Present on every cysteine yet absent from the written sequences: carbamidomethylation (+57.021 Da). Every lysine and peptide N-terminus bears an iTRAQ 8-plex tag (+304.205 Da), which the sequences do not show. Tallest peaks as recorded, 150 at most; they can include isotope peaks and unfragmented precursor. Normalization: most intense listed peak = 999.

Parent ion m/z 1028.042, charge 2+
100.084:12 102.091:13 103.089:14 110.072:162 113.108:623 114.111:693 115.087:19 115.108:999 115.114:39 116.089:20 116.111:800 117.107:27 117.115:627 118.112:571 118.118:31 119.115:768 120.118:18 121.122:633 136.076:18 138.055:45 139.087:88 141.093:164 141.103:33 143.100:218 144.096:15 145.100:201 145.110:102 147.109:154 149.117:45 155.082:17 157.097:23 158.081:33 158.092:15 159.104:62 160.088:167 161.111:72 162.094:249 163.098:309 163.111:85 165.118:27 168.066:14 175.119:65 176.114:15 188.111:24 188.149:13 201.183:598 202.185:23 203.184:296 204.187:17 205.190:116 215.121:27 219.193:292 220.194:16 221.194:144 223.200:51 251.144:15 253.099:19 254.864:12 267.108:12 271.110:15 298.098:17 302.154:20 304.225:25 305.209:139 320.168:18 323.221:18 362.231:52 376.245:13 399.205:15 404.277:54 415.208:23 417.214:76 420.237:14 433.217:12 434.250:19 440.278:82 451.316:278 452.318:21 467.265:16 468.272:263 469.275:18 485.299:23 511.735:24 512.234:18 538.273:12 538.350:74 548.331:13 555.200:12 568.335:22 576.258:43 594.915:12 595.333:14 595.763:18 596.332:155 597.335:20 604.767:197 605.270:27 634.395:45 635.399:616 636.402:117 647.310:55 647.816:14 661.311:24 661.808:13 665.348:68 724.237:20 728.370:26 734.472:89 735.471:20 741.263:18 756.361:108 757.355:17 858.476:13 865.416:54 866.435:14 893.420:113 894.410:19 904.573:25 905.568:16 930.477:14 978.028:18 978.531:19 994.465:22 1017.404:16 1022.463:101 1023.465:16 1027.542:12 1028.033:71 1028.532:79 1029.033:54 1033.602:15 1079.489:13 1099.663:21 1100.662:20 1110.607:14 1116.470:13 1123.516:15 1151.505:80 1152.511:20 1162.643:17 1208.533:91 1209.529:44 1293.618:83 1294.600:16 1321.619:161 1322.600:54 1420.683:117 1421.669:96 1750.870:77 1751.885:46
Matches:
* YQCHEEGLVPSK 99%
Modified residues: only the fixed ones
Calculated mass: 2054.0716 Da
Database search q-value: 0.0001
Source protein: Laminin subunit beta-2 (LAMB2, P55268)
Organism: Homo sapiens
Precursor neutral mass: 2054.069 Da
Order not shown by the fragments: none
Annotated peaks:
H immonium	110.072
reporter	113.108
reporter	114.111
reporter	115.108
reporter	115.114
reporter	116.111
reporter	117.107
reporter	117.115
reporter	118.112
reporter	118.118
reporter	119.115
reporter	120.118
reporter	121.122
Y immonium	136.076
cleaved tag	305.209
a1	440.278
y1	451.316
y1 isotope	452.318
b1	468.272
b1 isotope	469.275
y2	538.350
int QCHE	555.200
a2	568.335
b6++	576.258
b7-H2O++	595.763
b2	596.332
b2 isotope	597.335
b7++	604.767
b7++ isotope	605.270
y3	635.399
y3 isotope	636.402
b8++	661.311
b8++ isotope	661.808
a3	728.370
y4	734.472
y4 isotope	735.471
b3	756.361
b4	893.420
y6	904.573
a5	994.465
b5	1022.463
b5 isotope	1023.465
prec++	1028.033
prec++ isotope	1028.532
prec++ 2nd isotope	1029.033
y7	1033.602
a6	1123.516
b6	1151.505
b6 isotope	1152.511
y8	1162.643
b7	1208.533
b7 isotope	1209.529
a8	1293.618
b8	1321.619
b9	1420.683

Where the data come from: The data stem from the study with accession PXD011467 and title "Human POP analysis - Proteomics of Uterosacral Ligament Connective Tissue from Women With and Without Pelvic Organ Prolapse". The sample material stems from Homo sapiens. Recorded for this sample: material: uterosacral ligament connective tissue. The digest was prepared with trypsin. The peptides were measured on Q Exactive.